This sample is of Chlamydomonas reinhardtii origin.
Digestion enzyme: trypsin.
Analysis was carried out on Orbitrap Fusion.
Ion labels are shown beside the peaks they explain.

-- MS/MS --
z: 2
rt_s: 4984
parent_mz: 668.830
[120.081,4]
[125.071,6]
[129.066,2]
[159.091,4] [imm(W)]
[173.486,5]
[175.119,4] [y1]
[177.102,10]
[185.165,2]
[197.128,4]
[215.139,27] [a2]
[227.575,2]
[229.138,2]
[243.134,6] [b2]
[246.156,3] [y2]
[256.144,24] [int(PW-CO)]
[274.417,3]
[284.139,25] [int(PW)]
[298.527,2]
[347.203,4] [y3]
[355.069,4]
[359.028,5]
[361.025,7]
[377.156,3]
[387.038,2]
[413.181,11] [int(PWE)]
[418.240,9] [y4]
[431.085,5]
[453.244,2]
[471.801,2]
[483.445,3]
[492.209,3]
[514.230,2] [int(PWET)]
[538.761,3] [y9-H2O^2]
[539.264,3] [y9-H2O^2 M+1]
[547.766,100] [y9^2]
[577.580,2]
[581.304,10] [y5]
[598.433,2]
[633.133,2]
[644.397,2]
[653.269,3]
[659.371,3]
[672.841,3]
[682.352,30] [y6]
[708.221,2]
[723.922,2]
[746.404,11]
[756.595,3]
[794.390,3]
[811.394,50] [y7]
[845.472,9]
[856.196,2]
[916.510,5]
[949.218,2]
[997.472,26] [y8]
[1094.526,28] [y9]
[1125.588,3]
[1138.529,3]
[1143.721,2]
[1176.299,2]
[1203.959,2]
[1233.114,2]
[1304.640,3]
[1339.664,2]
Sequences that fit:
1) EIPWETYATAR: almost certain
Modified residues: none
Chemical formula: C61H89N15O19
Calculated monoisotopic mass: 1335.6459 Da
Explained intensity: 70%
Bonds covered: 9 of 10
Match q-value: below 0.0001
Protein: V-type proton ATPase subunit H (CHLRE_01g027800v5, A8HQ97)
Protein positions: 25-35
Precursor neutral mass: 1335.645 Da
Order not fixed by the main ion series: E1-I2